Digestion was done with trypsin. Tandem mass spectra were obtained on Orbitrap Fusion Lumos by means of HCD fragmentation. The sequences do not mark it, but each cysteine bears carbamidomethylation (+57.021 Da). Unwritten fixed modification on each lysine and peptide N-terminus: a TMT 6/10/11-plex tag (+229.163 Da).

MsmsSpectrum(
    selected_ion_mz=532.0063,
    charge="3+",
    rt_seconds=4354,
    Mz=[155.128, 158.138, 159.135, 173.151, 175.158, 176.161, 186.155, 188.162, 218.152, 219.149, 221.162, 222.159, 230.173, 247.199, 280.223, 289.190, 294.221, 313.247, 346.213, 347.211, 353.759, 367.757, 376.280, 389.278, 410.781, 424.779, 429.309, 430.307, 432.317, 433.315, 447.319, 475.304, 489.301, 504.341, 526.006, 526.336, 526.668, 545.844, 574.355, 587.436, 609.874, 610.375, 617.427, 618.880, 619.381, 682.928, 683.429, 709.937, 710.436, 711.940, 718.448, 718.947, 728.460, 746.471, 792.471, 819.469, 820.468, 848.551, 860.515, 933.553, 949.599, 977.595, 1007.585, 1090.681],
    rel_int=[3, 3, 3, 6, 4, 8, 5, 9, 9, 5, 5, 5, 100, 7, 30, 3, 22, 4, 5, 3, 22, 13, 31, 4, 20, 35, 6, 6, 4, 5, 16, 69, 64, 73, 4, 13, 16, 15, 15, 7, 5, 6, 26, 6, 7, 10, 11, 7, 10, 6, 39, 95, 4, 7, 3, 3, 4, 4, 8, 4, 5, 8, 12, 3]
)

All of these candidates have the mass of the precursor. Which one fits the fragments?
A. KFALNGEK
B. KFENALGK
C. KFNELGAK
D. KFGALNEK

Choice C, KFNELGAK.

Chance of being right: 0.99
Peak annotations:
376.280,y1
447.319,y2
504.341,y3
617.427,y4
746.471,y5
860.515,y6
1007.585,y7
587.436,b1
294.221,b1 2+
367.757,b2 2+
848.551,b3
424.779,b3 2+
977.595,b4
489.301,b4 2+
1090.681,b5
545.844,b5 2+
574.355,b6 2+
609.874,b7 2+
429.309,y2-H2O
728.460,y5-H2O
949.599,a4
526.006,prec-H2O 3+
526.336,prec-NH3 3+
230.173,tag ion
526.668,prec-NH3 3+ M+1
610.375,b7 2+ M+1